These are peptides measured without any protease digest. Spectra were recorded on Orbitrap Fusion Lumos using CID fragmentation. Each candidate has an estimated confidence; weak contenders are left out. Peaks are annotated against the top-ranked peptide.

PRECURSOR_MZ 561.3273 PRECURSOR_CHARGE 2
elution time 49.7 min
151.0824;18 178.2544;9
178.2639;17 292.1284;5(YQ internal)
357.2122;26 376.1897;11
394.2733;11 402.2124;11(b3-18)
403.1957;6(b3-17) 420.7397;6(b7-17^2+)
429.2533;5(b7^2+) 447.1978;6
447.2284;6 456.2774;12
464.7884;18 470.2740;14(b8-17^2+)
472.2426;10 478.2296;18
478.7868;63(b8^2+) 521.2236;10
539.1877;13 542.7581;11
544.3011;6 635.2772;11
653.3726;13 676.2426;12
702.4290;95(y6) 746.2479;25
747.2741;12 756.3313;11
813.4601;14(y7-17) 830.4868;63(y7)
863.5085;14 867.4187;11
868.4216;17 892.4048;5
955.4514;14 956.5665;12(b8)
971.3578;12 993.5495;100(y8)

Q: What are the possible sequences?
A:
- KYQPRIAVF (confidence 99%)

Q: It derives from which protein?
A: G/T mismatch-specific thymine DNA glycosylase (TDG, Q13569), residues 221 to 229.

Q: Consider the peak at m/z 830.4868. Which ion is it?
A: It is y7 at m/z 830.4868: the last 7 residues (QPRIAVF), charge 1+.